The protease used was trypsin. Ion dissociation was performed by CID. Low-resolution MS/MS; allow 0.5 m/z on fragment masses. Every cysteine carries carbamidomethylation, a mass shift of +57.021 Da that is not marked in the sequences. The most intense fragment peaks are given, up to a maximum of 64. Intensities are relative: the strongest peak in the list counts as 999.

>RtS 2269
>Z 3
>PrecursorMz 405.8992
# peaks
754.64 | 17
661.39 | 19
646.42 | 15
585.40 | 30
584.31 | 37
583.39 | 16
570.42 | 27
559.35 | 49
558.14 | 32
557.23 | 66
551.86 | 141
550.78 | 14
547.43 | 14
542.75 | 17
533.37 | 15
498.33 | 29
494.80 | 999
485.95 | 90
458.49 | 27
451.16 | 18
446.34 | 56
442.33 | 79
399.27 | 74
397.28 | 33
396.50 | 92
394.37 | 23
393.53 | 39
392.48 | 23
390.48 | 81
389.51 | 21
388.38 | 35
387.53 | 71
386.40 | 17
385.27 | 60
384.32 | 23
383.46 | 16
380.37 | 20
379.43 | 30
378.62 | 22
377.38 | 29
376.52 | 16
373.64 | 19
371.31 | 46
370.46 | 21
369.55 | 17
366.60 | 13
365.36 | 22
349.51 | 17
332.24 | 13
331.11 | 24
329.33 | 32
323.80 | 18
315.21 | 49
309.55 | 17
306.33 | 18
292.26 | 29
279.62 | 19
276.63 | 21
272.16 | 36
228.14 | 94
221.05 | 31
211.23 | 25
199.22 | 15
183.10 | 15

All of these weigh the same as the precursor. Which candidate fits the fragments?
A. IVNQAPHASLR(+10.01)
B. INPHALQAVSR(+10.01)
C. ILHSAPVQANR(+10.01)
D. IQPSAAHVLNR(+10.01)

Answer: B, INPHALQAVSR(+10.01).

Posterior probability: 99%
Explained peaks:
228.14 b2
272.16 y2
371.31 y3
442.33 y4
446.34 y8++
485.95 y9-H2O++
494.80 y9++
551.86 y10++
570.42 y5